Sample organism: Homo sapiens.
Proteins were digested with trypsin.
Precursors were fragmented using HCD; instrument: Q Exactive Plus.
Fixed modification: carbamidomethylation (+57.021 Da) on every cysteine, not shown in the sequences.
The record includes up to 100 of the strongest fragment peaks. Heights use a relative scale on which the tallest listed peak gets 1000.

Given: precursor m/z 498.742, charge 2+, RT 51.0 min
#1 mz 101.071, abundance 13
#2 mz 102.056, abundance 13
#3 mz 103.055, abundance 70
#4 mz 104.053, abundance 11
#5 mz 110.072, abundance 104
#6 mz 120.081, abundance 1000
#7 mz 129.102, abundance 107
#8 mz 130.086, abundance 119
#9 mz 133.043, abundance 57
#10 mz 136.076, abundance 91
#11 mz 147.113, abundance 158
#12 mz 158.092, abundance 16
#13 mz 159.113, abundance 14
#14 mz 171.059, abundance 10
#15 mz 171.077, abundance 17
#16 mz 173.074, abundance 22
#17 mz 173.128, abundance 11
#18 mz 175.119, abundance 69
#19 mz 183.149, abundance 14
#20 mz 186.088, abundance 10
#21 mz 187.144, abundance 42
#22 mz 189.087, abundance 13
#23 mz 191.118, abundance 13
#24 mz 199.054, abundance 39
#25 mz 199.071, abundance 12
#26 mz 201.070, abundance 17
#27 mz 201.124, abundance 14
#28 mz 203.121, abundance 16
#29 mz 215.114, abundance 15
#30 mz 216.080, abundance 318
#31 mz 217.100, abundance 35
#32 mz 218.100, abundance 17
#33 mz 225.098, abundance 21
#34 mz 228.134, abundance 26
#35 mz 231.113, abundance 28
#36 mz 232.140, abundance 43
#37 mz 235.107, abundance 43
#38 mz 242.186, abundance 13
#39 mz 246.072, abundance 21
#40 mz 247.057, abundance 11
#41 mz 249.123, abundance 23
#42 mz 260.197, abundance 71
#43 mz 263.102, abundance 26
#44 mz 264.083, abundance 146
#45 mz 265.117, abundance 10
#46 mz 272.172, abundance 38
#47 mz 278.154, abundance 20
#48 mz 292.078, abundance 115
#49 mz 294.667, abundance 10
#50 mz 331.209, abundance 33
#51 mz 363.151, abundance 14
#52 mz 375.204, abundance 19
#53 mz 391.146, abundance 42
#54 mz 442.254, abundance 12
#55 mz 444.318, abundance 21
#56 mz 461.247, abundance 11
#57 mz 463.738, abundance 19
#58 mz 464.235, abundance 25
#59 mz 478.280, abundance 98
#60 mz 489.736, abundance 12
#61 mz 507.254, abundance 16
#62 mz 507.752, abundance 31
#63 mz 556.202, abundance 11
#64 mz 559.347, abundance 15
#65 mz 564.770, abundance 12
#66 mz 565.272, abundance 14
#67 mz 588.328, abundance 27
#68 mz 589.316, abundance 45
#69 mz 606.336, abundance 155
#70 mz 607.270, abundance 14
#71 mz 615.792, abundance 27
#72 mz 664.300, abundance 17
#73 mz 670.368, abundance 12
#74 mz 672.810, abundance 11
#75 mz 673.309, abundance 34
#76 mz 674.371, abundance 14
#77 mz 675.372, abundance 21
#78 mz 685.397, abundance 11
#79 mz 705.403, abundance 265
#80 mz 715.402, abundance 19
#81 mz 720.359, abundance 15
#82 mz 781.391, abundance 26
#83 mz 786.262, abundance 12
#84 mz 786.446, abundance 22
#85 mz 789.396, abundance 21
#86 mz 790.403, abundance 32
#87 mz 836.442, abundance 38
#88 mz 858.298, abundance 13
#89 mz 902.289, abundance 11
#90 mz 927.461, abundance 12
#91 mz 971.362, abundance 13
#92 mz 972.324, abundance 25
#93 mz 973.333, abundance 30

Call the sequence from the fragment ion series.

Given a precursor m/z of 498.742 and a charge of 2+, the neutral mass equals 995.469 Da.

In the y series, reading runs from the C-terminus and begins at water plus a proton (19.018):
y1 175.119: +156.101 = R
y2 232.140: +57.021 = G
y3 331.209: +99.069 = V
y4 478.280: +147.071 = F
y5 606.336: +128.056 = Q
y6 705.403: +99.067 = V
y7 836.442: +131.039 = M
Between the last y ion and the whole peptide (MH+): 160.03 = C(+57.02)

b ions read from the N-terminal end; the starting point is a proton (1.007):
b2 292.078: +291.071 = a mass that would fit C(+57.02) + M
b3 391.146: +99.068 = V

Peptide matched to the spectrum: CMVQFVGR, computed mass 995.468 Da.

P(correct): 99%
Marked peaks: 120.081 [imm F]; 705.403 [y6]; 606.336 [y5]; 264.083 [a2]; 292.078 [b2]; 478.280 [y4]; 175.119 [y1]; 133.043 [a1]; 232.140 [y2]; 391.146 [b3]; 836.442 [y7]; 331.209 [y3]; 228.134 [internal VQ]; 375.204 [internal VQF]; 158.092 [y1-NH3]; 215.114 [y2-NH3]; 363.151 [a3]; 101.071 [imm Q]; 489.736 [prec-H2O^2]; 461.247 [y4-NH3]; 104.053 [imm M]